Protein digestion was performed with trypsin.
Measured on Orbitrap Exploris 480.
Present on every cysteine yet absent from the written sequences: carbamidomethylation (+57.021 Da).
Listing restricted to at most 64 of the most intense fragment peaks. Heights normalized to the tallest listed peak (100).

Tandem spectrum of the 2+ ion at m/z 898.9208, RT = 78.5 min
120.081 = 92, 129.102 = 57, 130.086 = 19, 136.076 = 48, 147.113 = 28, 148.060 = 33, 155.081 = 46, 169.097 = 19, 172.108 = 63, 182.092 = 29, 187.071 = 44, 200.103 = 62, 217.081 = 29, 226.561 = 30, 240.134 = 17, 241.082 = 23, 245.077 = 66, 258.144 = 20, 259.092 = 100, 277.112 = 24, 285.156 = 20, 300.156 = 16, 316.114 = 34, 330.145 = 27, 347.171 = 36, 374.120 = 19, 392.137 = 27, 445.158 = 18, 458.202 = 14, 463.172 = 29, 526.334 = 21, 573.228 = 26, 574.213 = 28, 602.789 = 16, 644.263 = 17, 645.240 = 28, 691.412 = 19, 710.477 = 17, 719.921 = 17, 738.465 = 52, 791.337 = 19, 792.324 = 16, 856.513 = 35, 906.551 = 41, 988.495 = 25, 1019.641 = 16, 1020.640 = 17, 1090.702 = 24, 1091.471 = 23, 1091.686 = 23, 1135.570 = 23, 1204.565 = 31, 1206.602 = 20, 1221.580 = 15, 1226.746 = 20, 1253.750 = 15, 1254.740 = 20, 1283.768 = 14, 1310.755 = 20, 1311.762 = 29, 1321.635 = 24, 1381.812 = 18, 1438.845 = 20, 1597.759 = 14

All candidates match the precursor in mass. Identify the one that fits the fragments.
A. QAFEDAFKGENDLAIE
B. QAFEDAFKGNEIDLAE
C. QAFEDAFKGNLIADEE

Choice C (QAFEDAFKGNLIADEE).

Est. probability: 99%
Annotated peaks: 120.081 immonium F, 148.060 y1+, 172.108 a2+, 182.092 b2-H2O+, 187.071 internal DA, 200.103 b2+, 217.081 internal ED-CO, 245.077 internal ED, 259.092 y2-H2O+, 285.156 internal GNL, 300.156 internal IAD, 316.114 internal EDA, 330.145 b3-NH3+, 347.171 b3+, 374.120 y3-H2O+, 392.137 y3+, 445.158 y4-H2O+, 458.202 b4-H2O+, 463.172 y4+, 573.228 b5-H2O+, 574.213 b5-NH3+, 602.789 b11-NH3++, 644.263 b6-H2O+, 645.240 b6-NH3+, 791.337 b7-H2O+, 792.324 b7-NH3+, 988.495 y9+, 1091.471 b10-NH3+, 1135.570 y10+, 1204.565 b11-NH3+, 1206.602 y11+, 1221.580 b11+, 1321.635 y12+, 1597.759 y14+